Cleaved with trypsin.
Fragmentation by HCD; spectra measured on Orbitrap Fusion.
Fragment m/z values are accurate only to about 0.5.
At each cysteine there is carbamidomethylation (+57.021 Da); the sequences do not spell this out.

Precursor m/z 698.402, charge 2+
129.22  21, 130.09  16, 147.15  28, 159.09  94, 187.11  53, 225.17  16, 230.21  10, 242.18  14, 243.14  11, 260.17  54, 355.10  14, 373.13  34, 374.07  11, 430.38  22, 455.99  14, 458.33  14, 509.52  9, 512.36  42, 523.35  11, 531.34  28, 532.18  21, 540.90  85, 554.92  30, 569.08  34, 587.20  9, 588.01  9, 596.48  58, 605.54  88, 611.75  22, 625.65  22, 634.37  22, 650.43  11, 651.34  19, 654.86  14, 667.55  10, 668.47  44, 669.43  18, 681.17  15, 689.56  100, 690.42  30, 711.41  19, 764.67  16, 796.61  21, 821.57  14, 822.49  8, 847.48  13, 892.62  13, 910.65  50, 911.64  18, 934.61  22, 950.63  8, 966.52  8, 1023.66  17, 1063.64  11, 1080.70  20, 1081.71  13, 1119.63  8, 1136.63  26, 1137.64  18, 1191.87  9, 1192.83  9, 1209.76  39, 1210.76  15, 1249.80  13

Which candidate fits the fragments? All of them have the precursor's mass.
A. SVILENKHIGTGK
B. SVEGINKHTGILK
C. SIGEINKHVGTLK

B fits best. Matched b and y ions: 9 for A, 22 for B and 7 for C.

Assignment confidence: almost certain
Interpreted peaks:
147.15 → y(1)
260.17 → y(2)
430.38 → y(4)
531.34 → y(5)
668.47 → y(6)
796.61 → y(7)
910.65 → y(8)
455.99 → y(8)(2+)
1023.66 → y(9)
1080.70 → y(10)
540.90 → y(10)(2+)
1209.76 → y(11)
605.54 → y(11)(2+)
654.86 → y(12)(2+)
187.11 → b(2)
373.13 → b(4)
966.52 → b(9)
1136.63 → b(11)
569.08 → b(11)(2+)
1249.80 → b(12)
129.22 → y(1)-H2O
242.18 → y(2)-H2O
650.43 → y(6)-H2O
1063.64 → y(10)-NH3
596.48 → y(11)-H2O(2+)
355.10 → b(4)-H2O
711.41 → b(7)-NH3
847.48 → b(8)-H2O
1119.63 → b(11)-NH3
159.09 → a(2)
458.33 → a(5)
512.36 → y(9)(2+) or b(10)(2+)
689.56 → precursor-H2O(2+)
374.07 → b(4) isotope
669.43 → y(6) isotope
911.64 → y(8) isotope
1081.71 → y(10) isotope
1137.64 → b(11) isotope
1210.76 → y(11) isotope